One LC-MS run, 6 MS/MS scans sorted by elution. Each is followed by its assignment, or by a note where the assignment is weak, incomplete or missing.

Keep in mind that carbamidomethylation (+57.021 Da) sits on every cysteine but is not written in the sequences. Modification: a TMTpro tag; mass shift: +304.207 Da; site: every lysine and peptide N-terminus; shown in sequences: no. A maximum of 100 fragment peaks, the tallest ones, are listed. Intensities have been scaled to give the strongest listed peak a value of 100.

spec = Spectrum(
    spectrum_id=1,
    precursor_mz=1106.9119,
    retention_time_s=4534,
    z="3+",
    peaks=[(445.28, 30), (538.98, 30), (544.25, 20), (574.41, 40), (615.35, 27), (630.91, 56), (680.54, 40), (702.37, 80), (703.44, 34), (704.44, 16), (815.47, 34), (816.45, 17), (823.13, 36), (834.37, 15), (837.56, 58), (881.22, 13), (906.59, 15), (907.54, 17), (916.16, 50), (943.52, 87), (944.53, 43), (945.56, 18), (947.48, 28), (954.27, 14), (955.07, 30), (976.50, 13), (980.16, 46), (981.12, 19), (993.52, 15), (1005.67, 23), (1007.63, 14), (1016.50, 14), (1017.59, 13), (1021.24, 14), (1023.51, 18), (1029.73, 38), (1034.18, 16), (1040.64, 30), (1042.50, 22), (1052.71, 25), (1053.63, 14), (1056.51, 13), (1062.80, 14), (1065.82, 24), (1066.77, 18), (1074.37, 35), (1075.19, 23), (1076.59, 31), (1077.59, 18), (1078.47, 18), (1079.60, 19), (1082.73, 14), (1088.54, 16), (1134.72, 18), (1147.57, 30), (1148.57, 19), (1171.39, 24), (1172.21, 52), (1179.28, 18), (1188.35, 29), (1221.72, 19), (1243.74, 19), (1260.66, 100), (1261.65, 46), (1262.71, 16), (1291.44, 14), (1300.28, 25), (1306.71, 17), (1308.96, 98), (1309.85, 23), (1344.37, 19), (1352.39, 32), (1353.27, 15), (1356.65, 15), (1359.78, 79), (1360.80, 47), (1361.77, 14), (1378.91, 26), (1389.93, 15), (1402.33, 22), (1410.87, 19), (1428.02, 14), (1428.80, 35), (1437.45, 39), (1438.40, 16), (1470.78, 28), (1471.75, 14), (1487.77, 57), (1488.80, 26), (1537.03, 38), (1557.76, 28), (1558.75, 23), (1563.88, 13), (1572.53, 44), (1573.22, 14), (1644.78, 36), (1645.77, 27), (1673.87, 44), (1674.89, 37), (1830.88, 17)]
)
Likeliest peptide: VQNTSLEAIVQN[+0.9840]ASSDNQGIQLSAVQAAR picked at isotope +1 - 0.50 / VQNTSLEAIVQN[+0.9840]ASSDN[+0.9840]QGIQLSAVQAAR - 0.10 / VQNTSLEAIVQ[+0.9840]NASSDN[+0.9840]QGIQLSAVQAAR - 0.10 / VQNTSLEAIVQNASSDNQ[+0.9840]GIQLSAVQAAR picked at isotope +1 - 0.10
Annotated peaks (first sequence):
m/z 445.28: y4
m/z 544.25: y5
m/z 615.35: y6
m/z 702.37: y7
m/z 815.47: y8
m/z 943.52: y9
m/z 1056.51: y10
m/z 1470.78: y14
m/z 1557.76: y15
m/z 1644.78: y16
m/z 823.13: y16^2
m/z 1830.88: y18
m/z 916.16: y18^2
m/z 980.16: y19^2
m/z 1029.73: y20^2
m/z 834.37: b5
m/z 947.48: b6
m/z 1076.59: b7
m/z 1147.57: b8
m/z 1260.66: b9
m/z 1359.78: b10
m/z 1487.77: b11
m/z 1673.87: b13
m/z 881.22: b14^2
m/z 1188.35: b20^2
m/z 1308.96: b22^2
m/z 1352.39: b23^2
m/z 1437.45: b25^2
m/z 1537.03: b27^2
m/z 1572.53: b28^2
m/z 1179.28: b20-H2O^2
m/z 1378.91: b24-H2O^2
m/z 703.44: y7 13C
m/z 944.53: y9 13C
m/z 1077.59: b7 13C
m/z 1148.57: b8 13C
m/z 1261.65: b9 13C
m/z 1360.80: b10 13C
m/z 1471.75: y14 13C
m/z 1488.80: b11 13C
m/z 1558.75: y15 13C
m/z 1645.77: y16 13C
m/z 1674.89: b13 13C

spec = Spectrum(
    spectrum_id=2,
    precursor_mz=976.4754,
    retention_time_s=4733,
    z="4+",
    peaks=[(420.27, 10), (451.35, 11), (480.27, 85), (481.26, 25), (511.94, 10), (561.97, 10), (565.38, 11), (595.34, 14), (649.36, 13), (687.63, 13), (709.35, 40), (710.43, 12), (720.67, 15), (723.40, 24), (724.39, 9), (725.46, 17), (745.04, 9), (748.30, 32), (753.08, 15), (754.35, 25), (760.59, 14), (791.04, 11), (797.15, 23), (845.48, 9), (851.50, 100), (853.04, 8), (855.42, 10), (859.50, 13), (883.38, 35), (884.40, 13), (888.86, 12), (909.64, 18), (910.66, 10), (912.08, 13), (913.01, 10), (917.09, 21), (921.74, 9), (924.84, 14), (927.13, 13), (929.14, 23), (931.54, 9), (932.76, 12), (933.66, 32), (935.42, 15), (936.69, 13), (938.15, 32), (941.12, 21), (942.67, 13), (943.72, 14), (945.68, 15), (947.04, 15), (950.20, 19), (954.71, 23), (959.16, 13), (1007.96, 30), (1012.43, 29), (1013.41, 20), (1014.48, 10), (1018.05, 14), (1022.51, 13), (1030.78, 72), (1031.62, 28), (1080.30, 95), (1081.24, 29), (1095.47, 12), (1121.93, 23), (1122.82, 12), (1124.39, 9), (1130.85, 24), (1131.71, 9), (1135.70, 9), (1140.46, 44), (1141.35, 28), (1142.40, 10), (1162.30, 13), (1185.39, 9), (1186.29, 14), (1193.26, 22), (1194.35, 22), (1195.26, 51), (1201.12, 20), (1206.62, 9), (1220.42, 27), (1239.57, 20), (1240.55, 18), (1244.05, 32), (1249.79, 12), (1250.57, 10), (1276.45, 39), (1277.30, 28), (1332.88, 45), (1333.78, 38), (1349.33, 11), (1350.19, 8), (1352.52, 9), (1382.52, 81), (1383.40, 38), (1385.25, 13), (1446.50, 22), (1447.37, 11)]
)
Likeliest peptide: N[+0.9840]GATPLYLACQEGHLEVTQYLVQECGADPHAR - 0.98
Calculated mass: 3901.8688 Da
Precursor error: +0.9 ppm
Intensity explained: 39%
Backbone bonds with an ion: 18 of 31
Taxon: Homo sapiens
Annotated peaks:
m/z 480.27: y4
m/z 595.34: y5
m/z 723.40: y7
m/z 883.38: y8
m/z 1012.43: y9
m/z 1140.46: y10
m/z 1239.57: y11
m/z 1352.52: y12
m/z 1349.33: y23^2
m/z 420.27: b1
m/z 649.36: b4
m/z 859.50: b6
m/z 1022.51: b7
m/z 1135.70: b8
m/z 1206.62: b9
m/z 909.64: b14^2
m/z 1030.78: b16^2
m/z 1080.30: b17^2
m/z 1130.85: b18^2
m/z 1276.45: b20^2
m/z 1332.88: b21^2
m/z 1382.52: b22^2
m/z 1446.50: b23^2
m/z 481.26: y4 13C
m/z 724.39: y7 13C
m/z 884.40: y8 13C
m/z 1013.41: y9 13C
m/z 1141.35: y10 13C
m/z 1240.55: y11 13C

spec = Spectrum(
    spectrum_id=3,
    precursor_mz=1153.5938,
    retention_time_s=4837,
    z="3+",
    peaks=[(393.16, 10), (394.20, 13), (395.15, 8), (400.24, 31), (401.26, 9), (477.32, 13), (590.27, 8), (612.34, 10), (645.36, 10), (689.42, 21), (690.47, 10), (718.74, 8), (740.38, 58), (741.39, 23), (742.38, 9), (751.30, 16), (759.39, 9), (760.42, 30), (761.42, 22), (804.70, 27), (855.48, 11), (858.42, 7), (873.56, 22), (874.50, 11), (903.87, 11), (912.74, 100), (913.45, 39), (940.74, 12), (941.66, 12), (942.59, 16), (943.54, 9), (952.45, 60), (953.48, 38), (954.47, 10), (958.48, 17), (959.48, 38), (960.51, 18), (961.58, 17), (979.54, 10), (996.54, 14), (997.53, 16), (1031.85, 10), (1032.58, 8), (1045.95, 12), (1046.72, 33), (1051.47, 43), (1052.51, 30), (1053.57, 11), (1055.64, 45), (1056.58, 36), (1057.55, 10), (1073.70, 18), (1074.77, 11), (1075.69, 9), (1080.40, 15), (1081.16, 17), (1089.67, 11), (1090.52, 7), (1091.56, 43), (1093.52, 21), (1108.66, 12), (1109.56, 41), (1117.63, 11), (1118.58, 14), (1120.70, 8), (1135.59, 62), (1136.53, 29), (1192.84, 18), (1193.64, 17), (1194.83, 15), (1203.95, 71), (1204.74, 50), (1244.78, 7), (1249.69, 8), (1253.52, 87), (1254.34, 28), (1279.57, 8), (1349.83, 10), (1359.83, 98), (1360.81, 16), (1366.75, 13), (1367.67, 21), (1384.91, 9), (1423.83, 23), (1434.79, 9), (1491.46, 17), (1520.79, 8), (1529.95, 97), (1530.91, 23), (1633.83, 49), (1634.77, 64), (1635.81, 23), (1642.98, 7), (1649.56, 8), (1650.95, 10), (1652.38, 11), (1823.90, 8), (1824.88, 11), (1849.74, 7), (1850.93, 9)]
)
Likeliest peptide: GDLVALSLPAGHGDTDGPISLDVPDGAPDPQR picked at isotope +2 - 0.99
Calculated mass: 3455.7493 Da
Intensity explained: 45%
Backbone bonds with an ion: 18 of 31
Taxon: Homo sapiens
Annotated peaks:
m/z 400.24: y3
m/z 612.34: y5
m/z 740.38: y7
m/z 952.45: y9
m/z 1051.47: y10
m/z 1279.57: y12
m/z 1366.75: y13
m/z 1633.83: y16
m/z 1849.74: y18
m/z 1108.66: y22^2
m/z 1192.84: y24^2
m/z 1384.91: y28^2
m/z 1032.58: y31^3
m/z 477.32: b2
m/z 590.27: b3
m/z 689.42: b4
m/z 760.42: b5
m/z 873.56: b6
m/z 1073.70: b8
m/z 718.74: b12^2
m/z 804.70: b14^2
m/z 1823.90: b16
m/z 912.74: b16^2
m/z 1045.95: b19^2
m/z 1089.67: b20^2
m/z 1203.95: b22^2
m/z 1253.52: b23^2
m/z 942.59: b7-H2O
m/z 1055.64: b8-H2O
m/z 401.26: y3 13C
m/z 690.47: b4 13C
m/z 741.39: y7 13C
m/z 874.50: b6 13C
m/z 943.54: b7-H2O 13C
m/z 953.48: y9 13C
m/z 1052.51: y10 13C
m/z 1056.58: b8-H2O 13C
m/z 1074.77: b8 13C
m/z 1824.88: b16 13C
m/z 1850.93: y18 13C

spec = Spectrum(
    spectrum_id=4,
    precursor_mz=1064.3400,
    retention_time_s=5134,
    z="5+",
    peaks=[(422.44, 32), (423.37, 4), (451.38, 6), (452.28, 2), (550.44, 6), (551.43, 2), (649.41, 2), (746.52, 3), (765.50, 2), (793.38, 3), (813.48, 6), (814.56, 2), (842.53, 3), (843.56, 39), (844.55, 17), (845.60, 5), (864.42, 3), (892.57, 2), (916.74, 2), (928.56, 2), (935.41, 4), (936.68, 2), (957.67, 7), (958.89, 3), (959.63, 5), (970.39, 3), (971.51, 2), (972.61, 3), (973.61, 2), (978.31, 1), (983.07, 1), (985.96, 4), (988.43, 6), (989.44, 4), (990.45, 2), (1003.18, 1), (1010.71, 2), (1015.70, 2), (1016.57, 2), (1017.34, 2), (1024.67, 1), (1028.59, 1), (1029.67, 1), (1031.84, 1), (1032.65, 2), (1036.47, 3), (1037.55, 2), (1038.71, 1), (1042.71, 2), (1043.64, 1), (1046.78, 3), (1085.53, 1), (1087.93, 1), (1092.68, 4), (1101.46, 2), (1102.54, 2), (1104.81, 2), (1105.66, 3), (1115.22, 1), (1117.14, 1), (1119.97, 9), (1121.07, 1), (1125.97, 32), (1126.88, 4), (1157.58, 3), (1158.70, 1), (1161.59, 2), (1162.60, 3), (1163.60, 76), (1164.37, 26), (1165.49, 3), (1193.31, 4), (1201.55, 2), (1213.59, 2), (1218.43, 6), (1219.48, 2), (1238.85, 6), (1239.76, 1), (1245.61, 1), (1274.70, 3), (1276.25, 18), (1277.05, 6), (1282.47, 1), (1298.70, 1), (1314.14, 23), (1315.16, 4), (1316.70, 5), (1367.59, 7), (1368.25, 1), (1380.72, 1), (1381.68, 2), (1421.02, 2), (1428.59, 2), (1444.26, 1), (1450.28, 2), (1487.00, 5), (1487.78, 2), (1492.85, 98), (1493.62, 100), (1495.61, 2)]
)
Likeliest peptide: QDMGEEAEEEPQKVN[+0.9840]GEVSHVDIDVLPQIICCSEPPVVK - 0.80
Annotated peaks:
m/z 451.38: y1
m/z 550.44: y2
m/z 746.52: y4
m/z 843.56: y5
m/z 422.44: y5^2
m/z 1492.85: y10
m/z 1125.97: b25^3
m/z 1163.60: b26^3
m/z 1276.25: b29^3
m/z 1314.14: b30^3
m/z 1042.71: y7-NH3
m/z 1119.97: b25-H2O^3 or b25-NH3^3
m/z 452.28: y1 13C
m/z 551.43: y2 13C
m/z 844.55: y5 13C
m/z 1043.64: y7-NH3 13C

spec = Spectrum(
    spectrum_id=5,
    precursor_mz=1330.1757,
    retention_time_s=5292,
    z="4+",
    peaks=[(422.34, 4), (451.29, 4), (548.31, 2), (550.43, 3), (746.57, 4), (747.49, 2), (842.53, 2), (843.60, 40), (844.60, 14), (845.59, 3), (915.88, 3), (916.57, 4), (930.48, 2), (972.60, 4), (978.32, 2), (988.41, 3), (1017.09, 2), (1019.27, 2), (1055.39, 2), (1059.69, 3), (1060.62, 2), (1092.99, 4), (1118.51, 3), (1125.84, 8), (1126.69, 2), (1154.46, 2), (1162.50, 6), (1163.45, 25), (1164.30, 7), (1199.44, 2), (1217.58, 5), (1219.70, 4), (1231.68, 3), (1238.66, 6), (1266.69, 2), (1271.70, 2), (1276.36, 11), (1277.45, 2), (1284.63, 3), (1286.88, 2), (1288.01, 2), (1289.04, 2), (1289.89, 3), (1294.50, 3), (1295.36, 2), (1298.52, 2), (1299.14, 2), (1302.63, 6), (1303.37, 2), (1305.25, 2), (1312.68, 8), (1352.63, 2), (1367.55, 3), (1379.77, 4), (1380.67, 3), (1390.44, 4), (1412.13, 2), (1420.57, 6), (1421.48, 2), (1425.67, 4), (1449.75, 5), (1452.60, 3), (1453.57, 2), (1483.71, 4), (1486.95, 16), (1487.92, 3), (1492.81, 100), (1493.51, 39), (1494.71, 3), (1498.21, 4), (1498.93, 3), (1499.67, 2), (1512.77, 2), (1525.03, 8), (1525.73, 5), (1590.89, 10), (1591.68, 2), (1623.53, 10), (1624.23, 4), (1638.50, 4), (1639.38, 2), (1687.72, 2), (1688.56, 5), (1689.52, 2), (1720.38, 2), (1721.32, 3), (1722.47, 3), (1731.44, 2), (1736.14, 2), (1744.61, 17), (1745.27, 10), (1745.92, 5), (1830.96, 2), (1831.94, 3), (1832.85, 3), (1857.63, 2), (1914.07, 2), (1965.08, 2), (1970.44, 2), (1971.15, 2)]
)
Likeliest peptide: QDMGEEAEEEPQKVN[+0.9840]GEVSHVDIDVLPQIICCSEPPVVK - 0.80
Annotated peaks:
m/z 451.29: y1
m/z 550.43: y2
m/z 746.57: y4
m/z 843.60: y5
m/z 422.34: y5^2
m/z 1059.69: y7
m/z 1219.70: y8
m/z 1379.77: y9
m/z 1492.81: y10
m/z 1830.96: y13
m/z 1590.89: y37^3
m/z 1452.60: b10
m/z 1638.50: b24^2
m/z 1687.72: b25^2
m/z 1125.84: b25^3
m/z 1744.61: b26^2
m/z 1163.45: b26^3
m/z 1276.36: b29^3
m/z 1525.03: b35^3
m/z 747.49: y4 13C
m/z 844.60: y5 13C
m/z 1060.62: y7 13C
m/z 1380.67: y9 13C
m/z 1453.57: b10 13C
m/z 1831.94: y13 13C

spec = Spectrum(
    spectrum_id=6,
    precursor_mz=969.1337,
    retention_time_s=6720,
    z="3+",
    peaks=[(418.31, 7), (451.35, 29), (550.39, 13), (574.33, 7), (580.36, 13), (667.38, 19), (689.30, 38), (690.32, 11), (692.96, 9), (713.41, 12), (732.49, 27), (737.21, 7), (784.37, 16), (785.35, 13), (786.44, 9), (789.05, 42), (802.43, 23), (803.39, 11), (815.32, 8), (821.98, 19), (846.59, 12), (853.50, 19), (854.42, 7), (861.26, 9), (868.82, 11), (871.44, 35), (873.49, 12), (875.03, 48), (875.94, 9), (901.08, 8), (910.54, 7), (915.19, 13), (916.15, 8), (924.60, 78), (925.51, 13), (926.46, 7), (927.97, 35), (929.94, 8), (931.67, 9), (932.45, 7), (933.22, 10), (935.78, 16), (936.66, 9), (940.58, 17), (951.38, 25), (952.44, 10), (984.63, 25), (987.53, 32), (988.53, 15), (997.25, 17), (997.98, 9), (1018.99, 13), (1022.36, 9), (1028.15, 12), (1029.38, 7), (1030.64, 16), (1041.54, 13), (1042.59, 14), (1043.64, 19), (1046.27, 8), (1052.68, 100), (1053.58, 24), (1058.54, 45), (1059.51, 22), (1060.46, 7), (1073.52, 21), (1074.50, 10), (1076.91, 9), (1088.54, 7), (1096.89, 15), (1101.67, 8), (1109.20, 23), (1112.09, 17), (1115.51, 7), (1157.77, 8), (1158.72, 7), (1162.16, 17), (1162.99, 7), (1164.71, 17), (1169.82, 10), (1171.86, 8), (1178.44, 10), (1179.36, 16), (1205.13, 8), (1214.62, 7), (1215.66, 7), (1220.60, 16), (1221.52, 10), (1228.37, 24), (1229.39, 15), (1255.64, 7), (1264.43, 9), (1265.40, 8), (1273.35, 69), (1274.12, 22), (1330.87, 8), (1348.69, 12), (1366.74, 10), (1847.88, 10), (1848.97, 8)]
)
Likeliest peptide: IYDDDFFQN[+0.9840]LDGVANALDNVDAR - 0.85
Calculated mass: 2904.3738 Da
Precursor error: +1.9 ppm
Intensity explained: 47%
Backbone bonds with an ion: 16 of 22
Taxon: Homo sapiens
Annotated peaks:
m/z 574.33: y5
m/z 689.30: y6
m/z 802.43: y7
m/z 873.49: y8
m/z 987.53: y9
m/z 1058.54: y10
m/z 1214.62: y12
m/z 418.31: b1
m/z 926.46: b5
m/z 1073.52: b6
m/z 1220.60: b7
m/z 1348.69: b8
m/z 789.05: b10^2
m/z 846.59: b11^2
m/z 875.03: b12^2
m/z 1847.88: b13
m/z 924.60: b13^2
m/z 1052.68: b16^2
m/z 1109.20: b17^2
m/z 1273.35: b20^2
m/z 1330.87: b21^2
m/z 784.37: y7-H2O
m/z 1041.54: y10-NH3
m/z 1043.64: b16-H2O^2
m/z 1157.77: b18-H2O^2 or y11
m/z 690.32: y6 13C
m/z 803.39: y7 13C
m/z 988.53: y9 13C
m/z 1059.51: y10 13C
m/z 1074.50: b6 13C
m/z 1215.66: y12 13C
m/z 1221.52: b7 13C
m/z 1848.97: b13 13C

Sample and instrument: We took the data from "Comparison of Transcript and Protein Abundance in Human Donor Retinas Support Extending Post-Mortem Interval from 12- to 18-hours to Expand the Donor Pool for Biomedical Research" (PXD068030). The sample was obtained from Homo sapiens. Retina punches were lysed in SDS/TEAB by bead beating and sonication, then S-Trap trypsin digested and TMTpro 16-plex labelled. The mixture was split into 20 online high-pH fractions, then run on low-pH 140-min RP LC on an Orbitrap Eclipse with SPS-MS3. Digestion: trypsin. Run on Orbitrap Eclipse, fragmented with CID. Fragment m/z values are accurate only to about 0.5.